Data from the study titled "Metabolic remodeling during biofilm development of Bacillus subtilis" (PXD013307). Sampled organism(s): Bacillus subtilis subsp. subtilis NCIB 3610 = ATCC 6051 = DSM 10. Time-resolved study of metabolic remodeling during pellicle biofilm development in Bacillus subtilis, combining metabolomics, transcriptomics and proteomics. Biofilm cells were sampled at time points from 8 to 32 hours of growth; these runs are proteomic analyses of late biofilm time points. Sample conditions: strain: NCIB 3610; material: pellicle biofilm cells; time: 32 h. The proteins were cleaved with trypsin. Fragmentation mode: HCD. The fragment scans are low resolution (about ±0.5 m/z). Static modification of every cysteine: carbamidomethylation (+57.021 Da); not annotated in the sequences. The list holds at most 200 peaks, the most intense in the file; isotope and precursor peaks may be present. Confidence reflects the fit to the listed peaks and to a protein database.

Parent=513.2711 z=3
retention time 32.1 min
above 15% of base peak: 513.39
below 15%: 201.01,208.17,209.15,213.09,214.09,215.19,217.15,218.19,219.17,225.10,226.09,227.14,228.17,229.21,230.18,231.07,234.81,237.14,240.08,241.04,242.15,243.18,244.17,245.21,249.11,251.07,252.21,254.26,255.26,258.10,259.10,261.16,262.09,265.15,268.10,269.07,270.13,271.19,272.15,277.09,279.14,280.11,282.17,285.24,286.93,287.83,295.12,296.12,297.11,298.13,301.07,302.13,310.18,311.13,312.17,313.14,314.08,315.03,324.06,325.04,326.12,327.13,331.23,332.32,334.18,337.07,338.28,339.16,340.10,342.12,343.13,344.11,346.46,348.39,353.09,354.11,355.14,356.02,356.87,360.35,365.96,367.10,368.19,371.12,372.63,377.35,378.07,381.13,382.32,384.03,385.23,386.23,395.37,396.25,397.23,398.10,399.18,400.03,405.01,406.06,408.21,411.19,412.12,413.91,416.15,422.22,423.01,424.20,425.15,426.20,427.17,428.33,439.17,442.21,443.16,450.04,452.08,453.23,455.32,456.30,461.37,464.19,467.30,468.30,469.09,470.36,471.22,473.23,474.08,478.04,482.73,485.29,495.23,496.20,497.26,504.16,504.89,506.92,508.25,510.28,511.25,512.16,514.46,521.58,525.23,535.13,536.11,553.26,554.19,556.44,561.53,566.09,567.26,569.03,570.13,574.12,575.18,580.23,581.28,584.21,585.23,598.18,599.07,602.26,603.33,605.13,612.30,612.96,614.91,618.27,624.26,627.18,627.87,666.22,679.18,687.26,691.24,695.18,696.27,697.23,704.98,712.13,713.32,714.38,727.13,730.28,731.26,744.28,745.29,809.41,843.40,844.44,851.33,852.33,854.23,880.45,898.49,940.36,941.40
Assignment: GVKPDTPVGIMMHR
ID confidence: almost certain, 99%
Modified residues: none
Formula: C66H112N20O18S2
Calculated mass: 1536.7905 Da
Error: +0.6 ppm
Intensity explained: 14%
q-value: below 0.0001
Source protein: Plipastatin synthase subunit D (ppsD, P94459)
Residues: 2579-2592
Organism: Bacillus subtilis
Residues whose order the peaks leave open: G1-K3, P4-D5, H13-R14
Matched peaks:
mz,ion
312.17,y(2) +HR
443.16,y(3) +M
574.12,y(4) +M
687.26,y(5) +I
744.28,y(6) +G
843.40,y(7) +V
422.22,y(7)++
940.36,y(8) +P
627.18,y(11)++ +PDT
249.11,b(5)++
598.18,b(6) +T
695.18,b(7) +P
348.39,b(7)++
851.33,b(9) +VG
580.23,b(6)-H2O
575.18,y(4) isotope
581.28,b(6)-H2O isotope
599.07,b(6) isotope
745.29,y(6) isotope
844.44,y(7) isotope
941.40,y(8) isotope